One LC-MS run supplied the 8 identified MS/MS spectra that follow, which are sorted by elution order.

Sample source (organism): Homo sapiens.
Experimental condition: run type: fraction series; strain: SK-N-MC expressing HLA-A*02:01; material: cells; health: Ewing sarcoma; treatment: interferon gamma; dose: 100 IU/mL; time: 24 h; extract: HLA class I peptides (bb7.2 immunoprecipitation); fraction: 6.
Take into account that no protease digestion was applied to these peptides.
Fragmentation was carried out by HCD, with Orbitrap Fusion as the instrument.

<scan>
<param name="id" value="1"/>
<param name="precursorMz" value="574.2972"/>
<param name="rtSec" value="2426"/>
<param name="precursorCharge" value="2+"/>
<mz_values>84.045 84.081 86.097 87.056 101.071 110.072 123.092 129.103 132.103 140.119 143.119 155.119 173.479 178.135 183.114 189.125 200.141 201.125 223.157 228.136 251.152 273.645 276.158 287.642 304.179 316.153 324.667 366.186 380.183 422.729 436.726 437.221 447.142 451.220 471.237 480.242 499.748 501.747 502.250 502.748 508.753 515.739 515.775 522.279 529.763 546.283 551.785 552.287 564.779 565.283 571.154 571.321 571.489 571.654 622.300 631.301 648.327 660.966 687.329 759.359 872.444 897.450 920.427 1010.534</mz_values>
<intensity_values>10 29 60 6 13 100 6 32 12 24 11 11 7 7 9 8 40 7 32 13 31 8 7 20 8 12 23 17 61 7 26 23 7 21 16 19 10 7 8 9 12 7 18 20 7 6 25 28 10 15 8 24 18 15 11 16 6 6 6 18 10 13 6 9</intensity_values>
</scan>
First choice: HLADHGQLSGI, 99%
Annotated peaks:
imm Q-NH3 84.045
imm L/I 86.097
imm Q 101.071
imm H 110.072
y1+ 132.103
int LS-H2O 183.114
y2+ 189.125
int LS 201.125
a2+ 223.157
b2+ 251.152
y3+ 276.158
b5++ 287.642
b3-H2O+ 304.179
b6++ 316.153
b7++ 380.183
b8++ 436.726
b4+ 437.221
b9-H2O++ 471.237
b9++ 480.242
b10-H2O++ 499.748
b10++ 508.753
b6+ 631.301
b7+ 759.359
b8+ 872.444
y9+ 897.450
y10+ 1010.534

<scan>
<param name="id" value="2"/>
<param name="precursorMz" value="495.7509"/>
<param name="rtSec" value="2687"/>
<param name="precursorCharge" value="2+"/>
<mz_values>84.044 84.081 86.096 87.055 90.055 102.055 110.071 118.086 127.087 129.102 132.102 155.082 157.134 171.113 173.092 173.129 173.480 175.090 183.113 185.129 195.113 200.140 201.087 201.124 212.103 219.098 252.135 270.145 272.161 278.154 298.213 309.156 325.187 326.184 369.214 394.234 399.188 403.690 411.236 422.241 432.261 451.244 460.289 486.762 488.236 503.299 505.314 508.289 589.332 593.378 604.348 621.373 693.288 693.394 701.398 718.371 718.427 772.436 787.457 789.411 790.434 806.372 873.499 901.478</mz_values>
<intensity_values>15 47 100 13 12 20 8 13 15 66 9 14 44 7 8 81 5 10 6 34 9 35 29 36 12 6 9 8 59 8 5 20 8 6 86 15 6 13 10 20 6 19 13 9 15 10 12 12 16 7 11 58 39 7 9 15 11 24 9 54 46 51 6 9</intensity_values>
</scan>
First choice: ALLGDNEKM, 85%; alternatively anything else, 15%
Annotated peaks:
imm E-H2O 84.044
imm K-NH3 84.081
imm L/I 86.096
imm N 87.055
imm E 102.055
a2+ 157.134
b2+ 185.129
y2+ 278.154
b3+ 298.213
y7++ 403.690
y6+ 693.288
y7+ 806.372
Likely interfering peptide: KAPPNLPPGV, 2+, precursor 495.29. Ions: y1+ 118.086, b2+ 200.140, y3+ 272.161, y4+ 369.214, b5+ 508.289, b6+ 621.373, y7+ 693.394, b7+ 718.427

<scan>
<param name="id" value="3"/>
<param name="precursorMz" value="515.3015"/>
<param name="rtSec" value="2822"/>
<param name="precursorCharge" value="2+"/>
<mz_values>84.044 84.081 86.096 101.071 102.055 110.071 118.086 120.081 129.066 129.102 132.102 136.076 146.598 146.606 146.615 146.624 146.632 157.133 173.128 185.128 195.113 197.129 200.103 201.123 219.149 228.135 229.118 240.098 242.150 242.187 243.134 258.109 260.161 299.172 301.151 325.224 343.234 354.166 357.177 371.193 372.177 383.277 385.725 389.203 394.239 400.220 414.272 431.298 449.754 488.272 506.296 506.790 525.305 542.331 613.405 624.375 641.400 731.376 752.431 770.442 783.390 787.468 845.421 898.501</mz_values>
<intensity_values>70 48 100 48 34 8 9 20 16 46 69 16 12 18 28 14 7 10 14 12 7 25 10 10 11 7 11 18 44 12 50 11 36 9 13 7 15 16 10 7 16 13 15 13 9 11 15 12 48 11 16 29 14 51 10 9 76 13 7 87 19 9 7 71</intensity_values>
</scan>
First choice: KLTAQVEQL, 99%
Annotated peaks:
imm E-H2O 84.044
imm K-NH3 84.081
imm L/I 86.096
imm Q 101.071
imm E 102.055
y1+ 132.102
int AQ 200.103
int VE-CO 201.123
int QV 228.135
int VE 229.118
int EQ-H2O 240.098
y2-H2O+ 242.150
b2+ 242.187
y2-NH3+ 243.134
int EQ 258.109
y2+ 260.161
int AQV 299.172
int TAQ 301.151
b3-H2O+ 325.224
b3+ 343.234
int QVE 357.177
y3-H2O+ 371.193
y3-NH3+ 372.177
b7++ 385.725
y3+ 389.203
int TAQV 400.220
b4+ 414.272
b8++ 449.754
y4+ 488.272
prec-H2O++ 506.296
prec-NH3++ 506.790
b5-NH3+ 525.305
b5+ 542.331
a6+ 613.405
b6-NH3+ 624.375
b6+ 641.400
b7-H2O+ 752.431
b7+ 770.442
b8+ 898.501

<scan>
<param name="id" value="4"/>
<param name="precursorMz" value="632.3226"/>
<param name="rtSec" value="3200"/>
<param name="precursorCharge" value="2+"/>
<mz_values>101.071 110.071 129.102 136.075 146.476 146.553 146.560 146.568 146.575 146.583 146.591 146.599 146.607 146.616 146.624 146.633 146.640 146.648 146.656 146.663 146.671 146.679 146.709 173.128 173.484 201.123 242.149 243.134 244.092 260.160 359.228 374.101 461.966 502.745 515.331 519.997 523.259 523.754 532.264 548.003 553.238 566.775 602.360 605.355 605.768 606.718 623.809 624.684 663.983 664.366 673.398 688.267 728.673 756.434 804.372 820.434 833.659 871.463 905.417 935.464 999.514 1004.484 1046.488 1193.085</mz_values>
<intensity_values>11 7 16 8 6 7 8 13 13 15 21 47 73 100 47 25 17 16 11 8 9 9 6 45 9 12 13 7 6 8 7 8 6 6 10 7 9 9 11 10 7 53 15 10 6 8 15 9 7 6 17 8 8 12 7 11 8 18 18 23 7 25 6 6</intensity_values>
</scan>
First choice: SLQDM(ox)ASRVQL, 99%
Annotated peaks:
imm Q 101.071
a2+ 173.128
b2+ 201.123
y2-H2O+ 242.149
y2-NH3+ 243.134
y2+ 260.160
y3+ 359.228
b9++ 502.745
y4+ 515.331
y9-H2O++ 523.259
y9-NH3++ 523.754
y9++ 532.264
b10++ 566.775
y5+ 602.360
prec-NH3++ 623.809
y6+ 673.398
y7-CH4SO+ 756.434
y7+ 820.434
y8-CH4SO+ 871.463
b8+ 905.417
y8+ 935.464
b9+ 1004.484
y9-NH3+ 1046.488

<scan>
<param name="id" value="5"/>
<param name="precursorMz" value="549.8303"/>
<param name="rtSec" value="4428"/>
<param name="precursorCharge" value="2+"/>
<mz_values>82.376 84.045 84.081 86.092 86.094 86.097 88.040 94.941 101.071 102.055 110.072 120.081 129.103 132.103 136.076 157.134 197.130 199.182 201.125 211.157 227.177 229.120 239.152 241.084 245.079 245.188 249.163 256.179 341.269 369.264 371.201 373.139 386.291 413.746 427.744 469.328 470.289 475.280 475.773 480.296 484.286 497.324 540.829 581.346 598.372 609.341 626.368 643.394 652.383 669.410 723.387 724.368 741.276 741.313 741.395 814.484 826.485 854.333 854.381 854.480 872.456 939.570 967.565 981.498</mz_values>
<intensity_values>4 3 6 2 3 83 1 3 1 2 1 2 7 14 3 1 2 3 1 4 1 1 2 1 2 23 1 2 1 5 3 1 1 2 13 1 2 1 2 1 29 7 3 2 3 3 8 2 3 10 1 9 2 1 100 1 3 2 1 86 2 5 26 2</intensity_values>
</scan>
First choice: RVLQEDILL, 99%
Annotated peaks:
imm E-H2O 84.045
imm L/I 86.097
imm D 88.040
imm Q 101.071
imm E 102.055
y1+ 132.103
int DI-CO 201.125
y2-H2O+ 227.177
int DI 229.120
b2-NH3+ 239.152
int ED 245.079
y2+ 245.188
b4++ 249.163
b2+ 256.179
a3+ 341.269
b3+ 369.264
b6++ 371.201
int QED 373.139
b7++ 427.744
a4+ 469.328
b8-H2O++ 475.280
b8-NH3++ 475.773
b4-NH3+ 480.296
b8++ 484.286
b4+ 497.324
prec-H2O++ 540.829
a5+ 598.372
b5-NH3+ 609.341
b5+ 626.368
b6-H2O+ 723.387
b6-NH3+ 724.368
b6+ 741.395
a7+ 826.485
b7+ 854.480
a8+ 939.570
b8+ 967.565

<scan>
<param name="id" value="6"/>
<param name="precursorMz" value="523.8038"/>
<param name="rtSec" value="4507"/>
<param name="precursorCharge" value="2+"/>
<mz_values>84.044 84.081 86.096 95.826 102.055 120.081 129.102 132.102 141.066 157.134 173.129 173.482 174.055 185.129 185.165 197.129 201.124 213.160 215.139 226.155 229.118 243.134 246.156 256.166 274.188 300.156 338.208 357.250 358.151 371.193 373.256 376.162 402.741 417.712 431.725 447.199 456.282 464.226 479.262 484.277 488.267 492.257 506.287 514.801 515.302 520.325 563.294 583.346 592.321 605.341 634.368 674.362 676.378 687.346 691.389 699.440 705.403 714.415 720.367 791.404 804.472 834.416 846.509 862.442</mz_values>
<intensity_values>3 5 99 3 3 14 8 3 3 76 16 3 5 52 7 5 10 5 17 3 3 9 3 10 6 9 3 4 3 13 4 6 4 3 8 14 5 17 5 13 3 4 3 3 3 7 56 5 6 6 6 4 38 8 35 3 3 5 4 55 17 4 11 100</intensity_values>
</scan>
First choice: ELIGNFVRV, 99%
Annotated peaks:
imm E-H2O 84.044
imm L/I 86.096
a1+ 102.055
imm F 120.081
a2+ 215.139
b2+ 243.134
y2+ 274.188
b3-H2O+ 338.208
y3+ 373.256
y7++ 402.741
prec-H2O++ 514.801
prec-H2O++ isotope 515.302
y4+ 520.325
y5+ 634.368
y6+ 691.389
y7+ 804.472

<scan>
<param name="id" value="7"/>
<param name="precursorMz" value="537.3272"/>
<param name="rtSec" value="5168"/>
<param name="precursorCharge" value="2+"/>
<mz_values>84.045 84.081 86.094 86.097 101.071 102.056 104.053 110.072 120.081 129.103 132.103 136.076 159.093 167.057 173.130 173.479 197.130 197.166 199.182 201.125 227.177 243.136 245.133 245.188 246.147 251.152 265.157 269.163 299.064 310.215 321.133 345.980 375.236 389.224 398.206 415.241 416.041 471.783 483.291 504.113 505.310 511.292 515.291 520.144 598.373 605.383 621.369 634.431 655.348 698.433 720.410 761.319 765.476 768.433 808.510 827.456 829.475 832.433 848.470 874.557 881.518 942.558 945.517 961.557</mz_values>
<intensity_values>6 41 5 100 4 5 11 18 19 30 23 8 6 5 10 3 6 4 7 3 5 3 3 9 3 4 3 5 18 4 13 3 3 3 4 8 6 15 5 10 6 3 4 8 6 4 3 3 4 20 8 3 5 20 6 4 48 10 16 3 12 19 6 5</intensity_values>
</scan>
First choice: KLM(ox)PVIMII, 98%
Annotated peaks:
imm K-NH3 84.081
imm L/I 86.097
imm M 104.053
y1+ 132.103
y2-H2O+ 227.177
y2+ 245.188
int PVI 310.215
b3+ 389.224
b7++ 415.241
b8++ 471.783
b6-CH4SO+ 634.431
b6+ 698.433
b7-CH4SO+ 765.476
b7+ 829.475
b8+ 942.558

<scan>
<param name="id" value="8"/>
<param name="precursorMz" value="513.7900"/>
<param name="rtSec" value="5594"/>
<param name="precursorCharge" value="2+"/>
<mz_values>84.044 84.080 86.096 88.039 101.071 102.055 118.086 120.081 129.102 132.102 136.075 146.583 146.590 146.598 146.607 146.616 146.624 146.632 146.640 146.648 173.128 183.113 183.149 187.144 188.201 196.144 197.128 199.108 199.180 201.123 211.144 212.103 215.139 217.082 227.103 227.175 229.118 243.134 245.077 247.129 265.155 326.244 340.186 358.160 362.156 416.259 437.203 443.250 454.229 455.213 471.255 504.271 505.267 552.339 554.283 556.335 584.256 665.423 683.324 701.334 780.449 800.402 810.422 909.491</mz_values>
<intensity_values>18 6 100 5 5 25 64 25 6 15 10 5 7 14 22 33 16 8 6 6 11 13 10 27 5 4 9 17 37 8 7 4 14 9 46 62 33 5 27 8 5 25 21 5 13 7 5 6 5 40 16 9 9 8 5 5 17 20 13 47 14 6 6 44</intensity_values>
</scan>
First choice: LLVPEIDEV, 99%
Annotated peaks:
imm E-H2O 84.044
imm L/I 86.096
imm D 88.039
imm E 102.055
y1+ 118.086
int VP 197.128
int PE-CO 199.108
a2+ 199.180
int EI-CO 215.139
int DE-CO 217.082
int PE 227.103
b2+ 227.175
y2-H2O+ 229.118
int EI 243.134
int DE 245.077
y2+ 247.129
b3+ 326.244
int PEI 340.186
int EID 358.160
y3+ 362.156
int PEID 455.213
b5+ 552.339
int PEIDE 584.256
b6+ 665.423
y6-H2O+ 683.324
y6+ 701.334
b7+ 780.449
y7+ 800.402
b8+ 909.491